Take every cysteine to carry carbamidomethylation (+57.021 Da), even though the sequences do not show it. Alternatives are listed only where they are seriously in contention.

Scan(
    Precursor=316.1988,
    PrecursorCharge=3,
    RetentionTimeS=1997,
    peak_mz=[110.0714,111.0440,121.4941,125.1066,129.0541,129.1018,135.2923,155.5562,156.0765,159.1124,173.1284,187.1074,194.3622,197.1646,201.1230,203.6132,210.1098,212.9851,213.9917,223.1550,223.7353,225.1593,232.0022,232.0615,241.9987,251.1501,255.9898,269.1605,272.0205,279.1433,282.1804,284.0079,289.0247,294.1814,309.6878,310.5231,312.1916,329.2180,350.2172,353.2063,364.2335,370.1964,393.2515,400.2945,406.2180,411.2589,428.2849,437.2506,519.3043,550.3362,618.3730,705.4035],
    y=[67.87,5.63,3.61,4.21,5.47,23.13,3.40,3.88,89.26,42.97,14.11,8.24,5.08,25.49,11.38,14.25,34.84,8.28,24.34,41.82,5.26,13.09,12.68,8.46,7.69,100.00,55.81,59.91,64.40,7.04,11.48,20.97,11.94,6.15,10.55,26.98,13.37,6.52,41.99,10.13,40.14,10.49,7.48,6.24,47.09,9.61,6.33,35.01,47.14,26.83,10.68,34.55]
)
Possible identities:
* KLSVLHIH: high
Elemental formula: C44H75N13O10
Theoretical neutral mass: 945.5760 Da
Precursor error: -1.5 ppm
Species: Homo sapiens
Assigned peaks: y2-H2O (251.1501); y1 (156.0765); imm H (110.0714); y2 (269.1605); y4 (519.3043); y3 (406.2180); internal-VLH (350.2172); internal-LHI (364.2335); internal-SVLH (437.2506); y6 (705.4035); precursor-NH3+++ (310.5231); y3++ (203.6132); b3-NH3 (312.1916); b2-NH3 (225.1593); y5 (618.3730); y5++ (309.6878); y6++ (353.2063); b4-NH3 (411.2589); b3 (329.2180); b4 (428.2849); a4 (400.2945)

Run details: Source organism: Homo sapiens. The fragments were produced by HCD.